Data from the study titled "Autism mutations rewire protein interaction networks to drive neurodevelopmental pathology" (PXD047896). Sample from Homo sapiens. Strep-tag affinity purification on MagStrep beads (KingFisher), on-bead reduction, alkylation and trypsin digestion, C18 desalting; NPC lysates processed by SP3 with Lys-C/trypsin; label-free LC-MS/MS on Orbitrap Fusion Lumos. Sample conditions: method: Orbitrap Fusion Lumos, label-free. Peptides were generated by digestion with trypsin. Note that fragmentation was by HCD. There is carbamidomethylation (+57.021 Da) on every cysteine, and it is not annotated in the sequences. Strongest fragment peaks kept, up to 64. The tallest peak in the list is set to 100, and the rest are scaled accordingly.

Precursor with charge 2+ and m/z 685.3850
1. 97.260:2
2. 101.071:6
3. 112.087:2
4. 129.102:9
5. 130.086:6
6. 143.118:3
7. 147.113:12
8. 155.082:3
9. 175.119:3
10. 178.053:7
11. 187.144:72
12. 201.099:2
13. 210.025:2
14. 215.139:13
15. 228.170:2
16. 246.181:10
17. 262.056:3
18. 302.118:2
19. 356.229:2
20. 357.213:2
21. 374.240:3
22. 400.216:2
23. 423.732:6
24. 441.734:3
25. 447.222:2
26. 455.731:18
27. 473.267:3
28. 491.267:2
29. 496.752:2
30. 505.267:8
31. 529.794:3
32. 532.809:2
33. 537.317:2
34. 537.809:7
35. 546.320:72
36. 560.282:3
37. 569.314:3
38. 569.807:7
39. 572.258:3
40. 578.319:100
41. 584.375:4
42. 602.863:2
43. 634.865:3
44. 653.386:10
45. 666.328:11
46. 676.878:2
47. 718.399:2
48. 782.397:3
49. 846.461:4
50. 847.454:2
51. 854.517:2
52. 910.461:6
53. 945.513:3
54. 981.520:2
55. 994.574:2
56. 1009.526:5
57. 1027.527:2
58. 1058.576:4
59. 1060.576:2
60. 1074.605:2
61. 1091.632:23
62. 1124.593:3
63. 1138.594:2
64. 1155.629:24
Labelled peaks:
m/z 147.113: y1
m/z 246.181: y2
m/z 374.240: y3
m/z 584.375: y5
m/z 854.517: y7
m/z 1058.576: y9
m/z 529.794: y9 2+
m/z 1155.629: y10
m/z 578.319: y10 2+
m/z 634.865: y11 2+
m/z 215.139: b2
m/z 1124.593: b10
m/z 129.102: y1-H2O
m/z 130.086: y1-NH3
m/z 228.170: y2-H2O
m/z 356.229: y3-H2O
m/z 357.213: y3-NH3
m/z 994.574: y9-CH4SO
m/z 1091.632: y10-CH4SO
m/z 1138.594: y10-NH3
m/z 546.320: y10-CH4SO 2+
m/z 569.807: y10-NH3 2+
m/z 602.863: y11-CH4SO 2+
m/z 187.144: a2
m/z 653.386: parent-CH4SO 2+
m/z 676.878: parent-NH3 2+
m/z 155.082: internal-PG
m/z 302.118: internal-PGM(+15.99)
m/z 572.258: internal-PGM(+15.99)NR
m/z 101.071: immonium Q
m/z 112.087: immonium R-NH3
First choice: TLPGM(+15.99)NRPIQVK (confidence 0.99)
Monoisotopic mass: 1368.7548 Da
Mass error: +0.5 ppm
Explained intensity: 77%
Backbone bonds with an ion: 8 of 11
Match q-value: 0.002
Measured neutral mass: 1368.755 Da